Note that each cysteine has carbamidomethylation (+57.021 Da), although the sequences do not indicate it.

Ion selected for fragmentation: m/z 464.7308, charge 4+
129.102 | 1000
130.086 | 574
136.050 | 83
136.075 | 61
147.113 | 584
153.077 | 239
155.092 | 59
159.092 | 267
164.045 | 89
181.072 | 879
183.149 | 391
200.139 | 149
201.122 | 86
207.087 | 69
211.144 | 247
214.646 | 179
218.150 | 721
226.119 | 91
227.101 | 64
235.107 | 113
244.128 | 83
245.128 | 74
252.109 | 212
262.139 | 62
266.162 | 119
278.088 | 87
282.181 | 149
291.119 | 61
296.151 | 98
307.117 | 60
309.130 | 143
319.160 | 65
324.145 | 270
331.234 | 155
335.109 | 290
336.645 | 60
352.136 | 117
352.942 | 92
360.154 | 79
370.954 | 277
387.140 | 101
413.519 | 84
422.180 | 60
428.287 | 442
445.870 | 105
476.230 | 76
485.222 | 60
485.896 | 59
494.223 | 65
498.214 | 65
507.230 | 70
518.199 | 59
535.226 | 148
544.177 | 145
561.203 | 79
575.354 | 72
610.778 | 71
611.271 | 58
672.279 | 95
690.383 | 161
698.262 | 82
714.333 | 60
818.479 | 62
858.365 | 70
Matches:
#1 (carb)-HNGPEHWHKDFPIAK (confidence 98%)
Mods: carbamylation on the N-terminus
Chemical formula: C85H118N26O22
Theoretical neutral mass: 1854.8914 Da
Precursor mass error: +1.4 ppm
Matched intensity: 71%
What each peak is: 147.113: y1 +K, 218.150: y2 +A, 331.234: y3 +I, 428.287: y4 +P, 214.646: y4++, 575.354: y5 +F, 690.383: y6 +D, 818.479: y7 +K, 181.072: b1 +(carb)-H, 352.136: b3 +NG, 129.102: y1-H2O, 130.086: y1-NH3, 200.139: y2-H2O, 201.122: y2-NH3, 278.088: b2-NH3, 335.109: b3-NH3, 561.203: b5-NH3, 698.262: b6-NH3, 153.077: a1, 324.145: a3, 183.149: int(PI-CO), 211.144: int(PI), 227.101: int(PE), 244.128: int(KD), 245.128: int(FP), 266.162: int(HK), 282.181: int(PIA), 360.154: int(DFP), 159.092: Imm-W

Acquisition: The sample derives from Homo sapiens. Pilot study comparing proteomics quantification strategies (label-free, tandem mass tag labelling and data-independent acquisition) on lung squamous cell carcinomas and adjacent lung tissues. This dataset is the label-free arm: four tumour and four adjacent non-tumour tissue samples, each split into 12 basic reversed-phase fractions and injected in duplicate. Sample details: material: lung tissue; clinical group: adjacent non-tumor lung; method: label-free LC-MS/MS, Q Exactive, basic reversed-phase fractionation; fraction: bRPLC fraction 07. The digestion used trypsin. Fragmentation was done with HCD.